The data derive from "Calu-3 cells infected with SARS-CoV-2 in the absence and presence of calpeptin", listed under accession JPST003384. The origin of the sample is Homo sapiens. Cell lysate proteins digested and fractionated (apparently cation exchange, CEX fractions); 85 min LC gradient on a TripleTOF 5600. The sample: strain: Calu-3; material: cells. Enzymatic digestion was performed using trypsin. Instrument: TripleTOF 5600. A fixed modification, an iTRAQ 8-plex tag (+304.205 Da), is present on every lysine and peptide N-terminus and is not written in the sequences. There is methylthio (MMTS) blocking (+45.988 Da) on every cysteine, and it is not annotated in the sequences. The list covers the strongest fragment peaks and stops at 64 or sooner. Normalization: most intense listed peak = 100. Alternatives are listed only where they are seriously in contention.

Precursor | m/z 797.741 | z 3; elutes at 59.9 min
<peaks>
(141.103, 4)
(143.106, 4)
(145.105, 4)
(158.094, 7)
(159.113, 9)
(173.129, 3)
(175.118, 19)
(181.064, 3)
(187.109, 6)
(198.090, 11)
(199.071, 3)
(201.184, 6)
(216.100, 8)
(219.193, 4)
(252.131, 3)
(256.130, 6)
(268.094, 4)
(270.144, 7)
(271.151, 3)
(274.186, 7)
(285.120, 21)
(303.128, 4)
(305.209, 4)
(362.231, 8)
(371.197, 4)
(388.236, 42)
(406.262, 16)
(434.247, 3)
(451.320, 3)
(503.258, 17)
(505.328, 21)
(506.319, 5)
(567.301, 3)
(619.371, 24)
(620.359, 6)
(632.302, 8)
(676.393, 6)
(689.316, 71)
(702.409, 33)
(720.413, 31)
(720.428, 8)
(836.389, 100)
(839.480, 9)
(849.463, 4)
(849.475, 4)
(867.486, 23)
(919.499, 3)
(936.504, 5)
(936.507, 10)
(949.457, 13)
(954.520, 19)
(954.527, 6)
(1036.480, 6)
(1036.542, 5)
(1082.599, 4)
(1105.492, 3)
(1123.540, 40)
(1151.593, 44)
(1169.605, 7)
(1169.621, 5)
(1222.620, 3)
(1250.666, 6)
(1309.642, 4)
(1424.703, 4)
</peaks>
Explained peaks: [(175.118, "y1"), (274.186, "y2"), (388.236, "y3"), (503.258, "y4"), (252.131, "y4²⁺"), (632.302, "y5"), (689.316, "y6"), (836.389, "y7"), (949.457, "y8"), (1123.540, "y10"), (1222.620, "y11"), (1309.642, "y12"), (406.262, "b1"), (505.328, "b2"), (619.371, "b3"), (720.413, "b4"), (867.486, "b5"), (954.520, "b6"), (1082.599, "b7"), (1169.605, "b8"), (158.094, "y1-NH3"), (371.197, "y3-NH3"), (702.409, "b4-H2O"), (849.475, "b5-H2O"), (936.507, "b6-H2O"), (1151.593, "b8-H2O"), (1250.666, "b9-H2O"), (159.113, "internal-SV-CO"), (187.109, "internal-SV"), (216.100, "internal-NT"), (285.120, "internal-SQS-H2O"), (303.128, "internal-SQS")]
Candidate peptides:
1. TVNTFSQSVSSLFGEDNVR | 99%
Formula: C96[13C]7H163N28[15N]O36; Matched intensity: 80%; Backbone bonds with an ion: 17 of 18; From protein: BRI3-binding protein (BRI3BP, Q8WY22); Location: 49-67; Protein's organism: Homo sapiens; Precursor neutral mass: 2390.201 Da; Order taken from the database: none